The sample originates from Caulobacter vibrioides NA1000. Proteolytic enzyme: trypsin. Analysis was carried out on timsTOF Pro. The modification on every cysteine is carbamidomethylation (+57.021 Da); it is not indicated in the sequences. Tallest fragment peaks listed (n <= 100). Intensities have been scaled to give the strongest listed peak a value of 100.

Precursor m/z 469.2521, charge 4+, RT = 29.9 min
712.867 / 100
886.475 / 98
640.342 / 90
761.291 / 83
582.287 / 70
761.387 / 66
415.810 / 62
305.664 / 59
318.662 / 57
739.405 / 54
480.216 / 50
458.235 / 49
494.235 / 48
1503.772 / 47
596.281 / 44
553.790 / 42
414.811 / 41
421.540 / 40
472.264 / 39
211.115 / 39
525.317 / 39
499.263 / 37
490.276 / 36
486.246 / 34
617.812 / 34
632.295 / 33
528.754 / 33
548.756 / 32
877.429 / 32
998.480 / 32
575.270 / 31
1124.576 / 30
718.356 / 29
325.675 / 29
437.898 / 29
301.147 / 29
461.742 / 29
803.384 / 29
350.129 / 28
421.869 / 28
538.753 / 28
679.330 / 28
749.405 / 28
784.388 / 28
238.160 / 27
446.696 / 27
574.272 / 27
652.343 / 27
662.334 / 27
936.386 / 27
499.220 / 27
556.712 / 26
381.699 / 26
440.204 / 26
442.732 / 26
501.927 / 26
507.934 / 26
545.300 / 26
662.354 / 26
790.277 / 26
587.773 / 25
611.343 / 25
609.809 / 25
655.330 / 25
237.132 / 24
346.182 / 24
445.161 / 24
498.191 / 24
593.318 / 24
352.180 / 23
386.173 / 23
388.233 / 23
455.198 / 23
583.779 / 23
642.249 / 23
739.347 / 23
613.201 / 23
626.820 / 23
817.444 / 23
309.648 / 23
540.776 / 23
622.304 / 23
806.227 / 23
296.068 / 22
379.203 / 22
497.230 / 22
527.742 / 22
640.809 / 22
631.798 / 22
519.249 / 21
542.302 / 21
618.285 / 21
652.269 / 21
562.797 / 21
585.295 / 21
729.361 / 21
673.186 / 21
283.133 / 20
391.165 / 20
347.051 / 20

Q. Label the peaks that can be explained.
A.
486.246 → b_10-NH3++
507.934 → y_14+++
525.317 → y_5
553.790 → y_10-H2O++
562.797 → y_10++
617.812 → y_11-H2O++
626.820 → y_11++
640.342 → y_6
662.334 → y_12++
712.867 → y_13++
739.405 → y_7
761.387 → y_14++
886.475 → y_8
1124.576 → y_10
1503.772 → y_14-H2O

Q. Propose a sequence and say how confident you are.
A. AAPIPTAQTHFVN(deam)GHALK
Chance of being right: 0.98
Competing matches: none

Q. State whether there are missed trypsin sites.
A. Count: 0.